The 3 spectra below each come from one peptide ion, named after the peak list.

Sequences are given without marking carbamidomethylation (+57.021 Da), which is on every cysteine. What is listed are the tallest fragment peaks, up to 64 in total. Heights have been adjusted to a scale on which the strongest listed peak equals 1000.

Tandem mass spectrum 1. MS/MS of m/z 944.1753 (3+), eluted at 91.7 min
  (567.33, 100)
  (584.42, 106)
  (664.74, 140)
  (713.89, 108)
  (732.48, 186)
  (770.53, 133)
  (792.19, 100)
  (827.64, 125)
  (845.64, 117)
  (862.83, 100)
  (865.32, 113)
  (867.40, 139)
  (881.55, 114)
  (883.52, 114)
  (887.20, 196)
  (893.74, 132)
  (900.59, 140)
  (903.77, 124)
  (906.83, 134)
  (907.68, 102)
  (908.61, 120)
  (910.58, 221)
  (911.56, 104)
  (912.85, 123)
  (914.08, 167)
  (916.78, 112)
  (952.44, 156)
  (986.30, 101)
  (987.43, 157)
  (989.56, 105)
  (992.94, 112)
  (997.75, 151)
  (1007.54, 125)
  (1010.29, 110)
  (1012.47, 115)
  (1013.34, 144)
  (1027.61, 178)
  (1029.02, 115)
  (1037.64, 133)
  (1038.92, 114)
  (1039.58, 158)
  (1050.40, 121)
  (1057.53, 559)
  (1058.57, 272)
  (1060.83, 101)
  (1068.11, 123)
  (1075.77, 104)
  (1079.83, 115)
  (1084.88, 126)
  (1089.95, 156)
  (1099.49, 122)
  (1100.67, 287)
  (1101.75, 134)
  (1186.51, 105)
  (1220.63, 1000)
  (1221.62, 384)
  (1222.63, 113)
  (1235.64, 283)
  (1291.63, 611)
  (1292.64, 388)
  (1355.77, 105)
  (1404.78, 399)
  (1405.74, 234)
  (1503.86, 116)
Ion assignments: y7 (732.48), y10 (1057.53), y11 (1220.63), y12 (1291.63), y13 (1404.78), y14 (1503.86), b6 (584.42), b10 (1100.67), b13²⁺ (713.89), b14²⁺ (770.53), b22²⁺ (1235.64), y10-H2O (1039.58), y10 13C (1058.57), b10 13C (1101.75), y11 13C (1221.62), y12 13C (1292.64), y13 13C (1405.74)
Top candidate: AIADNVKDWSKVVLAYEPVWAIGTGK, probability 0.90
Backbone bonds with an ion: 9 of 25

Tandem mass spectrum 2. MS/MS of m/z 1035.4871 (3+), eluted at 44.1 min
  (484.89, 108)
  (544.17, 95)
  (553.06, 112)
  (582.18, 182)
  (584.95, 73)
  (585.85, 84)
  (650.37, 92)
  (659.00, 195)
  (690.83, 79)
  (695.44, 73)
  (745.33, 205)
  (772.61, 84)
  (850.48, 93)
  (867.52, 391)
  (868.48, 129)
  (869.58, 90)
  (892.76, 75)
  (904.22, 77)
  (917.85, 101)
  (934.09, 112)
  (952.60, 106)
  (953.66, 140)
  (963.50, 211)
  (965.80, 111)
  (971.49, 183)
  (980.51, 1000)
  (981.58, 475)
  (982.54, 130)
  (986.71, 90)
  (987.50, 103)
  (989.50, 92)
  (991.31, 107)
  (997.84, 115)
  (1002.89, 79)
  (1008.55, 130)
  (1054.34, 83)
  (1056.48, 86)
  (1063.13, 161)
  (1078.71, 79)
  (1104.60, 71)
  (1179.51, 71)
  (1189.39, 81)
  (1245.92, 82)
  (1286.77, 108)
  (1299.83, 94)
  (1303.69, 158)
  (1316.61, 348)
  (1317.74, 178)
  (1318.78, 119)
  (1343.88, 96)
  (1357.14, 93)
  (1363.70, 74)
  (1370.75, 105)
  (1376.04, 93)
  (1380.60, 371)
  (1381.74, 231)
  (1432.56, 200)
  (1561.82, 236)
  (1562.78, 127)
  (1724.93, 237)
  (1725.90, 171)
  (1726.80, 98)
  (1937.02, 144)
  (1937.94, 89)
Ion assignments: y8²⁺ (484.89), y10²⁺ (584.95), y12 (1380.60), y12²⁺ (690.83), y16²⁺ (965.80), y18²⁺ (1063.13), y23²⁺ (1376.04), y23³⁺ (917.85), b8 (980.51), b11 (1303.69), b13 (1561.82), b14 (1724.93), b16 (1937.02), b23²⁺ (1370.75), y12-NH3 (1363.70), b11-NH3 (1286.77), a8 (952.60), y13²⁺ or b13-H2O²⁺ (772.61), b7-NH3 or y7-NH3 (850.48), y7 or b7 (867.52), b8-NH3 or b24³⁺ (963.50), y24²⁺ or b12 (1432.56), b8 13C (981.58), y12 13C (1381.74), b13 13C (1562.78), b14 13C (1725.90), b16 13C (1937.94)
Top candidate: (ac)-AQLNNQRLPPEEEYPDLSTHNNHM(ox)AK, probability 0.90
Backbone bonds with an ion: 9 of 25

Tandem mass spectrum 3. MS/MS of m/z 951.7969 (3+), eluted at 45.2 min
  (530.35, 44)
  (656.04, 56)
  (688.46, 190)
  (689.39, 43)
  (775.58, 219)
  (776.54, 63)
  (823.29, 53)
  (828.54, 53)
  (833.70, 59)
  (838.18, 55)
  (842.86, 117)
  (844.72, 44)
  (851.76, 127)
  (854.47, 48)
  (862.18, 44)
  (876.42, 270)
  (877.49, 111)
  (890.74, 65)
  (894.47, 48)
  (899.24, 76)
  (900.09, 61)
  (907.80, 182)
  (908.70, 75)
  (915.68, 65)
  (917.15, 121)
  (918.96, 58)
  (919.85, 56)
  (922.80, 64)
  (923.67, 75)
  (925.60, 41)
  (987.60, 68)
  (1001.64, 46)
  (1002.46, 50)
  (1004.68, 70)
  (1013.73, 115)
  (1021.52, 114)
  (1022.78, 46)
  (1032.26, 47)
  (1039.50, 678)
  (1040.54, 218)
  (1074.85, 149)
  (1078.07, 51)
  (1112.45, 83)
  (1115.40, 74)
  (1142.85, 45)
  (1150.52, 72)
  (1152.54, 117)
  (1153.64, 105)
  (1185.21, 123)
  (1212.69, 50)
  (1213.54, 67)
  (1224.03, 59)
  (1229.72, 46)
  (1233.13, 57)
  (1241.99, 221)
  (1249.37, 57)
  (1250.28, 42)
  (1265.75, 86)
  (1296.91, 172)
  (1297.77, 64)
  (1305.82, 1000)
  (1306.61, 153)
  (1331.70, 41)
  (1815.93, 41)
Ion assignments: y5 (530.35), y7 (688.46), y8 (775.58), y9 (876.42), y11 (1152.54), y12 (1265.75), y18²⁺ (1013.73), y21²⁺ (1185.21), b7 (828.54), b8 (925.60), b14²⁺ (851.76), b19²⁺ (1112.45), b22²⁺ (1241.99), b23²⁺ (1305.82), b10-NH3 (1150.52), b14-NH3²⁺ or b14-H2O²⁺ (842.86), y16²⁺ or b15²⁺ (907.80), b9-H2O or y10-H2O (1021.52), y10 or b9 (1039.50), b18-H2O²⁺ or b18-NH3²⁺ (1074.85), y7 13C (689.39), y8 13C (776.54), y9 13C (877.49), y11 13C (1153.64)
Top candidate: EIIESQKPNQCCTLIYTSGTTGQPK, probability 0.99
Backbone bonds with an ion: 12 of 24

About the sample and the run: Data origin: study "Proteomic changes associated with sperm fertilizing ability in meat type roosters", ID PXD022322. Sample from Gallus gallus. Sperm protein content of fertile (fertility above 70%) and subfertile (below 40%) meat-type roosters was compared by label-free GeLC-MS/MS. The aim was to find proteins linked to sperm fertilizing ability. Experimental condition: material: spermatozoa. The digest was prepared with trypsin. Measured on LTQ Orbitrap Velos. Fragments were measured at unit resolution, so match them within 0.5 m/z.